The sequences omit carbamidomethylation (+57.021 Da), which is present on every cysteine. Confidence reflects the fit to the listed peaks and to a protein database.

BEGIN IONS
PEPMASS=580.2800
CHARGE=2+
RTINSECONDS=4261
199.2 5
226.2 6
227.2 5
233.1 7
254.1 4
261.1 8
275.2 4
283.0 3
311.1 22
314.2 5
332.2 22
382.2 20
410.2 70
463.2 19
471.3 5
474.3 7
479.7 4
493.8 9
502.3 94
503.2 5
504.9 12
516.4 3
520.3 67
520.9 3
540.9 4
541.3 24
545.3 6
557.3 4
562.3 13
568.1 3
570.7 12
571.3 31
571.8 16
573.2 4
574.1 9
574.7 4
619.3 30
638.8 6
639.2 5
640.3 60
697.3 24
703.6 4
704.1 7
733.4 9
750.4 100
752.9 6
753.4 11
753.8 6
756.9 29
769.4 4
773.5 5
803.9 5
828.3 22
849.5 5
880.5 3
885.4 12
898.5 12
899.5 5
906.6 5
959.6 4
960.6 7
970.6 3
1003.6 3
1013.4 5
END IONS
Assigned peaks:
  275.2 y2 +QK
  332.2 y3 +G
  463.2 y4 +M
  520.3 y5 +G
  619.3 y6 +V
  750.4 y7 +M
  849.5 y8 +V
  906.6 y9 +G
  1003.6 y10 +P
  502.3 y10++
  254.1 b2 +[Formyl]-QP
  311.1 b3 +G
  410.2 b4 +V
  541.3 b5 +M
  640.3 b6 +V
  697.3 b7 +G
  828.3 b8 +M
  885.4 b9 +G
  1013.4 b10 +Q
  314.2 y3-H2O
  733.4 y7-NH3
  226.2 a2
  382.2 a4
  571.3 p-H2O++
Candidate sequences:
#1 [Formyl]-QPGVMVGMGQK (confidence 90%)
PTMs: formylation on the N-terminus | Calculated mass: 1158.5526 Da | Cleavages seen: 10 of 10 | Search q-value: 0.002

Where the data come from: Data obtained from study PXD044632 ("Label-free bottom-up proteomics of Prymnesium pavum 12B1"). Sample species: Prymnesium parvum. Sample details: strain: 12B1; material: lyophilized cell pellet; extract: tryptic peptides (urea/SDS lysate). The peptides come from proteins digested with trypsin. For these measurements the instrument was Orbitrap Fusion and fragmentation was done by CID. Fragments were measured at unit resolution, so match them within 0.5 m/z.